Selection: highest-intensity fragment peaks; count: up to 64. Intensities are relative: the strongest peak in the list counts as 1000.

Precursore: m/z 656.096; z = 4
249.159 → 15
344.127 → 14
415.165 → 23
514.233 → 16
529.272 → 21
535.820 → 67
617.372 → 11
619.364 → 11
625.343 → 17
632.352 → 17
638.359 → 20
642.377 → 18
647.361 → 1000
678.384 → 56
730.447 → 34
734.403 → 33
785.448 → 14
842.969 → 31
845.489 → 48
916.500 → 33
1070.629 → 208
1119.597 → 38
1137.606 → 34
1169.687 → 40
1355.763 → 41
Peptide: IYPMDAVFDTLADVPKDILSNKR
Certainty: probable
Could also be: none close
Matched intensity: 35%; Bonds covered: 9 of 22; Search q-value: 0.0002; Precursor neutral mass: 2620.355 Da; Order not shown by the fragments: I1-V7, T10-L11, A12-D13, P15-K16, L19-R23
Matched peaks:
249.159 → 15 (a2)
344.127 → 14 (int PMD)
415.165 → 23 (int PMDA)
514.233 → 16 (int PMDAV)
529.272 → 21 (unassigned)
535.820 → 67 (y9++)
617.372 → 11 (y5)
619.364 → 11 (unassigned)
625.343 → 17 (unassigned)
632.352 → 17 (unassigned)
638.359 → 20 (unassigned)
642.377 → 18 (unassigned)
647.361 → 1000 (unassigned)
678.384 → 56 (y12++)
730.447 → 34 (y6)
734.403 → 33 (unassigned)
785.448 → 14 (y14++)
842.969 → 31 (y15++)
845.489 → 48 (y7)
916.500 → 33 (y16++)
1070.629 → 208 (y9)
1119.597 → 38 (unassigned)
1137.606 → 34 (unassigned)
1169.687 → 40 (y10)
1355.763 → 41 (y12)

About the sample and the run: Source organism: Polytomella sp. SAG 198.80. Conditions of this sample: strain: SAG 198.80; material: cells; medium: HBP medium with butyrate (1 gC/L); time: exponential growth phase. enzyme=trypsin. The measurements were made on Q Exactive HF.